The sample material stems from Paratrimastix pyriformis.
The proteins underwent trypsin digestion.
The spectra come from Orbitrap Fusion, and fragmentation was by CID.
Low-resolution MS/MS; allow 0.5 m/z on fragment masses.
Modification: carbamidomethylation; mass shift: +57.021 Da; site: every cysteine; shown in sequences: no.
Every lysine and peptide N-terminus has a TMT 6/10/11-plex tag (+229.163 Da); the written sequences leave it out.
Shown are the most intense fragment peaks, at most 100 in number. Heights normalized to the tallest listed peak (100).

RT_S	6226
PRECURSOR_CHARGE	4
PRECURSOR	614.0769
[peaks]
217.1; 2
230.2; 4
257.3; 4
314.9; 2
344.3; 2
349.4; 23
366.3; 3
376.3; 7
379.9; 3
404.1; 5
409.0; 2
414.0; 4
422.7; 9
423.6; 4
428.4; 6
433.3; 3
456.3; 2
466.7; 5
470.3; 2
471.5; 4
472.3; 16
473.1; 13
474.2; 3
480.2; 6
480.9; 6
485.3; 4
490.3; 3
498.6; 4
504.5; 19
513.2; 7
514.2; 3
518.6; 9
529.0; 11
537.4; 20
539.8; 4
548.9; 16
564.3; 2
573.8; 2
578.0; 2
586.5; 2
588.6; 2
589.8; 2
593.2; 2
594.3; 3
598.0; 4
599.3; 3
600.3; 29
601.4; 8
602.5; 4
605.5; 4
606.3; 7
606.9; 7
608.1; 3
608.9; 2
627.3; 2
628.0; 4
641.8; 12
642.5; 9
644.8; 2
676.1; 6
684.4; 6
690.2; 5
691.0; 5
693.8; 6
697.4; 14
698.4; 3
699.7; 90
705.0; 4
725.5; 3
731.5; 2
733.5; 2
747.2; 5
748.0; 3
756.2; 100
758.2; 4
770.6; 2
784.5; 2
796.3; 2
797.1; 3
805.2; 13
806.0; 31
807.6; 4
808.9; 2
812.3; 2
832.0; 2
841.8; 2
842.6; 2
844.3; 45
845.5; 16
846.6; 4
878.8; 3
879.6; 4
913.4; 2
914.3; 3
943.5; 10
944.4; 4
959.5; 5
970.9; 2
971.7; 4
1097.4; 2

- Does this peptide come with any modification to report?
  The answer is no.

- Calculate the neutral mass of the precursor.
  With 1.00728 as the proton mass, (m/z − 1.00728) × 4 = 2452.278 Da.

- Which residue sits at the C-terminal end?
  That is lysine (K).

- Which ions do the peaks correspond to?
  y2 +HK (513.2); y6 (959.5); y7^2 +H (548.9); y9^2 +AD (641.8); y10^2 +D (699.7); y11^2 +L (756.2); y11^3 (504.5); y12^2 +V (805.2); y12^3 (537.4); b3 +LAA (485.3); b4 +D (600.3); b5 +P (697.4); b5^2 (349.4); b7 +FV (943.5); b7^2 (472.3); b8^2 +L (529.0); b16^2 (970.9); y2 13C (514.2); b4 13C (601.4); b5 13C (698.4); b7 13C (944.4)

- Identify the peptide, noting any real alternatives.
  {"LAADPFVLDADHPAYDHK": 0.99}

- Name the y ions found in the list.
  y2, y6, y7, y9, y10, y11 and y12.

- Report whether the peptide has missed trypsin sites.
  No, none.

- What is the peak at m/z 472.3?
  That's b7^2 at m/z 472.3, in other words the first 7 residues (LAADPFV), charge 2+.